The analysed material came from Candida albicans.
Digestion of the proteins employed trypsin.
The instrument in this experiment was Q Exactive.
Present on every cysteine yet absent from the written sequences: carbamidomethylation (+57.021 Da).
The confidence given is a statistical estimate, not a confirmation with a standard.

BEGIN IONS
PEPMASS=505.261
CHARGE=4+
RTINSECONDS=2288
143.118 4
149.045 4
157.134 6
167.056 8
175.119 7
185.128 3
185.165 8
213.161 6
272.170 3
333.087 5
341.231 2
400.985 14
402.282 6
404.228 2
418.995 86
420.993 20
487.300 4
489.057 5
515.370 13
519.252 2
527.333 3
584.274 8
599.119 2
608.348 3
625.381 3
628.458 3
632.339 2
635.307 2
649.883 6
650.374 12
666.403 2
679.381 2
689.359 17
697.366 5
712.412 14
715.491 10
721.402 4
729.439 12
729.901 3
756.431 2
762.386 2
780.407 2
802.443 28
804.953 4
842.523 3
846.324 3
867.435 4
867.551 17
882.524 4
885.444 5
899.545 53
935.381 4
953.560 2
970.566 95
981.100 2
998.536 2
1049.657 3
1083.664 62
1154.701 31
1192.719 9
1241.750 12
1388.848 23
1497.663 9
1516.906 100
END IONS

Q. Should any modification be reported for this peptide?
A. No modification to report.

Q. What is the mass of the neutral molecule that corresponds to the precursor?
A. From (m/z − 1.00728) × 4 we get 2017.015 Da.

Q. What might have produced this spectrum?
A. VKCGDCGSALAGISTLRPR (99%)

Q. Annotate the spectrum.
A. 1083.664 -> y10 | 899.545 -> y8 | 1154.701 -> y11 | 712.412 -> y6-NH3 | 1241.750 -> y12 | 729.439 -> y6 | 175.119 -> y1 | 649.883 -> y13²⁺ | 333.087 -> int CGD | 935.381 -> b9 | 882.524 -> y8-NH3 | 842.523 -> y7 | 272.170 -> y2 | 625.381 -> y5-NH3 | 846.324 -> b8-H2O | 729.901 -> y14²⁺ | 953.560 -> y9-NH3

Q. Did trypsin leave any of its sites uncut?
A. The sequence shows 1: after K2.

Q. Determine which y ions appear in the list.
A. y1, y2, y6, y7, y8, y10, y11, y12, y13 and y14.